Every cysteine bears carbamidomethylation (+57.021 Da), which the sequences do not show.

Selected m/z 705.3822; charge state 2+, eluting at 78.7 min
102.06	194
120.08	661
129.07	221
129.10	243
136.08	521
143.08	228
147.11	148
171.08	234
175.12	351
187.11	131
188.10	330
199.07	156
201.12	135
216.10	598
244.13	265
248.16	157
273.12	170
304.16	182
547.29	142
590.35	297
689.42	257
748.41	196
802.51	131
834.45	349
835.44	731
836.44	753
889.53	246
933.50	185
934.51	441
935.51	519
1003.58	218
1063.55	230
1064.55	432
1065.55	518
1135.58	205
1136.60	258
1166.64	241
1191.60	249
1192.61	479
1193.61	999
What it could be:
- SGVYNSLVTLQTK (99%)
Mods: none
Calculated monoisotopic mass: 1408.7562 Da
Precursor mass error: -4.5 ppm
From protein: ABCB1 (MEDL_43355, A0A8S3TG91)
Protein positions: 699-711
Taxon: Mytilus edulis
Observed mass: 1408.750 Da
Stretches of unproven order: S1-V3, T9-Q11
What each peak is:
* 136.08 = Imm-Y
* 590.35 = y_5
* 244.13 = b_3
* 689.42 = y_6
* 889.53 = y_8
* 129.10 = y_1-H2O
* 1166.64 = y_10
* 1003.58 = y_9
* 248.16 = y_2
* 147.11 = y_1
* 802.51 = y_7

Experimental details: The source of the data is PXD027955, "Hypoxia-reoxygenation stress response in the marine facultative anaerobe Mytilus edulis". In terms of species, the sample is from Mytilus edulis. Conditions of this sample: material: digestive gland mitochondria; extract: phosphoprotein enrichment; treatment: normoxic control. Cleaved with trypsin. Instrument | Q Exactive.